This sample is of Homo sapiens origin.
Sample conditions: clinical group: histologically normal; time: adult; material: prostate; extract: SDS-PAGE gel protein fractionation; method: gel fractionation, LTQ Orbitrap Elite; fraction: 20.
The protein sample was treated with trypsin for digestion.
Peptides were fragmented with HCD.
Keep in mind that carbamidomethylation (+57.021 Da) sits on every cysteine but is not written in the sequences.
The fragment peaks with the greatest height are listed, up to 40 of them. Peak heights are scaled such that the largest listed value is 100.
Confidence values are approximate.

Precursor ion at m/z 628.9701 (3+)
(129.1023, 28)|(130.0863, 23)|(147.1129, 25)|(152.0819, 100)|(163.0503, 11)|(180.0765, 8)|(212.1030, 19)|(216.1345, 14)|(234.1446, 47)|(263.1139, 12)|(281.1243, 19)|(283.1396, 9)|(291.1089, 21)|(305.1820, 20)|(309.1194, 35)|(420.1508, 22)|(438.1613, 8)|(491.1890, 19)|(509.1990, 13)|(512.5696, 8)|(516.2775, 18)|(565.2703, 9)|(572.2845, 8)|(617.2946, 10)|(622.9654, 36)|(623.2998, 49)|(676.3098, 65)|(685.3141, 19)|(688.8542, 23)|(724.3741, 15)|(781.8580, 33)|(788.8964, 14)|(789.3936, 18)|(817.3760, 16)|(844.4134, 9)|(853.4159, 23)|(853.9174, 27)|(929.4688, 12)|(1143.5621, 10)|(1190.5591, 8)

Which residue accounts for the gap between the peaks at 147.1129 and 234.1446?
The step is 87.0317; serine (S) has residue mass 87.0320 and matches it.

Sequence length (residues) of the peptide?
The peptide is 17 residues long.

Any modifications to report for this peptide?
Yes, the peptide carries acetylation on the N-terminus.

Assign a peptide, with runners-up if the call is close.
(ac)-HEEAPGHRPTTNPNASK (99%)

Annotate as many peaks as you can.
152.0819 [a_1], 676.3098 [b_12-H2O++], 623.2998 [parent-NH3+++], 234.1446 [y_2], 622.9654 [parent-H2O+++], 309.1194 [b_2], 781.8580 [b_14-H2O++], 129.1023 [y_1-H2O], 853.9174 [y_16++ 13C], 147.1129 [y_1], 130.0863 [y_1-NH3], 688.8542 [y_13++], 853.4159 [y_16++], 420.1508 [b_3-H2O], 291.1089 [b_2-H2O], 305.1820 [y_3], 685.3141 [b_12++], 491.1890 [b_4-H2O], 212.1030 [int. NP], 281.1243 [a_2], 516.2775 [y_5], 789.3936 [y_15++ 13C], 817.3760 [b_15-H2O++], 724.3741 [y_14++], 788.8964 [y_15++], 216.1345 [y_2-H2O], 509.1990 [b_4], 929.4688 [y_9], 844.4134 [y_16-H2O++], 283.1396 [int. PNA], 438.1613 [b_3], 180.0765 [b_1]

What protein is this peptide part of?
Cysteine and glycine-rich protein 1 (CSRP1, P21291), residues 92 to 108.